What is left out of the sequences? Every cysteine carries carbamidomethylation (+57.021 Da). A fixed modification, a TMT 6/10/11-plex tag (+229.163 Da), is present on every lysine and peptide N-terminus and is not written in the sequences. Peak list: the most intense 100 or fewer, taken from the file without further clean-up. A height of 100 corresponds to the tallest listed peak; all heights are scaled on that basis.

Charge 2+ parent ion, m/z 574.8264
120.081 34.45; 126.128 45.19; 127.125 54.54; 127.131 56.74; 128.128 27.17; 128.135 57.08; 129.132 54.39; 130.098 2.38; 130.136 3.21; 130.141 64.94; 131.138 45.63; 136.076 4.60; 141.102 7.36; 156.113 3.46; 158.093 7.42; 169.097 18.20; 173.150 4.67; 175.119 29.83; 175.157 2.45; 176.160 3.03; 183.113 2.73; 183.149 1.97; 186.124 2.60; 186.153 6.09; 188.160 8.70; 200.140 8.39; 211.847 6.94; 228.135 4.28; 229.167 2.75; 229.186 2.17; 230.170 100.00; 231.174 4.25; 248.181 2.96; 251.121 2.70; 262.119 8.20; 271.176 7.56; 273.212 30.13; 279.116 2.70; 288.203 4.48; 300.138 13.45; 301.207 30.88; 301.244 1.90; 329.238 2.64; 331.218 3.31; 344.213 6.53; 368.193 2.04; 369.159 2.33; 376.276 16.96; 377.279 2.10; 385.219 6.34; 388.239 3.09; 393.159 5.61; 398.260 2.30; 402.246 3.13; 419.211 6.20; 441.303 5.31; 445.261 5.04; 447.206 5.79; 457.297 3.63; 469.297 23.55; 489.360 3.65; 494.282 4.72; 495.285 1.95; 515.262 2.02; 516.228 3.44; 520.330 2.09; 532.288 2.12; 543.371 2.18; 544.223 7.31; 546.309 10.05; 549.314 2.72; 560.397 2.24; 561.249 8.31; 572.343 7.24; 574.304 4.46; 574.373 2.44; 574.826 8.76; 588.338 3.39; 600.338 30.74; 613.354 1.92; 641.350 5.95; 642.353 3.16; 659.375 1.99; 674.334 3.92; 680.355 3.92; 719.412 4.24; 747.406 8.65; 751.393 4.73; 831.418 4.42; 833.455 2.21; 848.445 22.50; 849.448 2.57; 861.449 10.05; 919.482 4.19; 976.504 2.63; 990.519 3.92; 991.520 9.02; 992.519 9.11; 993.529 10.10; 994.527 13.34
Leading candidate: APAMFNIR
Probability: 0.99
Monoisotopic mass: 1147.6375 Da
Share of listed intensity explained: 75%
Bonds covered: 7 of 7
Order taken from the database: none
Peak labels: 230.170 tag ion, 130.141 tag reporter, 128.135 tag reporter, 127.131 tag reporter, 127.125 tag reporter, 129.132 tag reporter, 131.138 tag reporter, 126.128 tag reporter, 120.081 immonium F, 301.207 b1, 600.338 b4, 273.212 a1, 175.119 y1, 128.128 tag reporter, 469.297 b3, 848.445 y7, 300.138 internal PAM, 861.449 b6, 574.826 precursor++, 747.406 b5, 561.249 internal PAMFN, 271.176 y2-NH3, 158.093 y1-NH3, 572.343 a4, 385.219 y3-NH3, 447.206 internal PAMF, 393.159 internal MFN, 441.303 a3, 751.393 y6, 288.203 y2, 831.418 y7-NH3, 231.174 tag ion 13C, 719.412 a5, 674.334 internal PAMFNI, 680.355 y5, 130.136 tag reporter, 402.246 y3, 549.314 y4, 849.448 y7 13C, 398.260 b2, 833.455 a6, 532.288 y4-NH3

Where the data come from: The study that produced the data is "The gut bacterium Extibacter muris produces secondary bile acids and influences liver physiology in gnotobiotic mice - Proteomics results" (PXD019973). Taxonomy: Mus musculus. The sample: material: liver. The proteins were cleaved with trypsin. Data acquired on Q Exactive HF.